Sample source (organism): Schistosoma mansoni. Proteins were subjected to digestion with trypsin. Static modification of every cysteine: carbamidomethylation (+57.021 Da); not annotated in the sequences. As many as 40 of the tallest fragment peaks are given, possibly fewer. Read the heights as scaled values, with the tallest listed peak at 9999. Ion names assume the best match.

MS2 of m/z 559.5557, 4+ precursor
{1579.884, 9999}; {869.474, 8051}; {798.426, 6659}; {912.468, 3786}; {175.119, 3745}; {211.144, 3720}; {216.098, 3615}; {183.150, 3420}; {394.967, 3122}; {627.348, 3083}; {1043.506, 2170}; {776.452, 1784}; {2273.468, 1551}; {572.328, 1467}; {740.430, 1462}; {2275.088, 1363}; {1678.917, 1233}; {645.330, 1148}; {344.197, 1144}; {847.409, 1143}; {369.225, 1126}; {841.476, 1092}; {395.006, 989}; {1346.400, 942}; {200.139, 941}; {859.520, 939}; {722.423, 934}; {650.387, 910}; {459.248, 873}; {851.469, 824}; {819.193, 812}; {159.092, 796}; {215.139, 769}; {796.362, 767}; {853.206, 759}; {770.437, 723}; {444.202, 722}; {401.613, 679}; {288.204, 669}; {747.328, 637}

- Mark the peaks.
  * 175.119 = y1
* 459.248 = y3
* 572.328 = y4
* 798.426 = y6
* 912.468 = y7
* 1043.506 = y8
* 627.348 = b5
* 740.430 = b6
* 869.474 = b7
* 722.423 = b6-H2O
* 851.469 = b7-H2O
* 215.139 = a2
* 841.476 = a7
* 183.150 = internal LP-CO
* 211.144 = internal LP

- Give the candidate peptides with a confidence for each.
  ELREVIELPLMNPELFHR (99%)

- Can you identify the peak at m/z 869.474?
  That's b7 at m/z 869.474, in other words the first 7 residues (ELREVIE), charge 1+.

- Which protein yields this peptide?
  Putative 26s protease regulatory subunit S10b (G4VTJ6), residues 150 to 167; number of other genes with the same peptide: 1.